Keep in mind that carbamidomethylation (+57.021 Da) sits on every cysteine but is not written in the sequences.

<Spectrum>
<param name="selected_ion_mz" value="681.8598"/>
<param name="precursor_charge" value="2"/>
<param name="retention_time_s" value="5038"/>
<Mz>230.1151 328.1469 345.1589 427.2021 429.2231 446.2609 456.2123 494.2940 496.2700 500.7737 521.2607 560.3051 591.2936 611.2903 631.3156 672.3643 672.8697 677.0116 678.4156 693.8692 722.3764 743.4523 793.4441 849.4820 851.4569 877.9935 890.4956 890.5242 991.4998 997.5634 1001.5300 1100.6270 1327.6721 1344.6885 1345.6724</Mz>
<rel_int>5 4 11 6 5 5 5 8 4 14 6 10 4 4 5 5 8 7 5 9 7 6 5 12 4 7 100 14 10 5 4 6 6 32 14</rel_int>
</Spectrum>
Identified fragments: {"494.2940": "y4", "678.4156": "y6", "793.4441": "y7", "890.4956": "y8", "560.3051": "y10²⁺", "345.1589": "b3", "1001.5300": "y9-NH3", "500.7737": "y9-H2O²⁺", "230.1151": "int TQ"}
First choice: GWTQPDLASFLK [almost certain, 99%]
Modifications: none; Chemical formula: C64H95N15O18; Theoretical neutral mass: 1361.6980 Da; Share of listed intensity explained: 45%; Bonds covered: 6 of 11; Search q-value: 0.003; Measured neutral mass: 1361.705 Da; Order taken from the database: G1-W2, L7-A8, S9-K12

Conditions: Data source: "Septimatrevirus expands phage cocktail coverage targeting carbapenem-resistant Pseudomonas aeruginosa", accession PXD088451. Digest: trypsin. The instrument in this experiment was timsTOF HT.